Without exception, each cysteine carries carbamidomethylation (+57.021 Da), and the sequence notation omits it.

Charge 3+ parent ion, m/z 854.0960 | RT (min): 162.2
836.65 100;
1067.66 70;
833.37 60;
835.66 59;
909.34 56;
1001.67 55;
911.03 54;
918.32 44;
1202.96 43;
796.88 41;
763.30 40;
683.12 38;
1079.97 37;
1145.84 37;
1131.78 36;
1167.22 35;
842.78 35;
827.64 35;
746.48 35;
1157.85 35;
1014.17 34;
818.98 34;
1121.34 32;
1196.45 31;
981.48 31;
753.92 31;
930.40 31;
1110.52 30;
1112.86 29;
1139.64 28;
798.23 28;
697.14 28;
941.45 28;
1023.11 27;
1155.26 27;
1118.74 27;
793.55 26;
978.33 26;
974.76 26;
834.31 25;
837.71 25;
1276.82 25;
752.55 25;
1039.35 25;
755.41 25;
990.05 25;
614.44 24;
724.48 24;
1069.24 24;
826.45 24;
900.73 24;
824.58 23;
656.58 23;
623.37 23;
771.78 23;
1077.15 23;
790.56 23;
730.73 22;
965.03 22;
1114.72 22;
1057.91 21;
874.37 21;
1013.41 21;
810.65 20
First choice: NIADILEMTVEEATQFFENIPK[+8.0142] (moderate)
Peaks accounted for: 1001.67 is b9, 1202.96 is y10, 1131.78 is y9, 1167.22 is y20²⁺, 1155.26 is b20²⁺, 752.55 is b7-NH3, 755.41 is y6, 900.73 is b8, 1114.72 is y9-NH3

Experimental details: Species: Staphylococcus aureus subsp. aureus str. Newman. The sample was digested using trypsin. MS/MS fragmentation: CID. The fragment scans are low resolution (about ±0.5 m/z).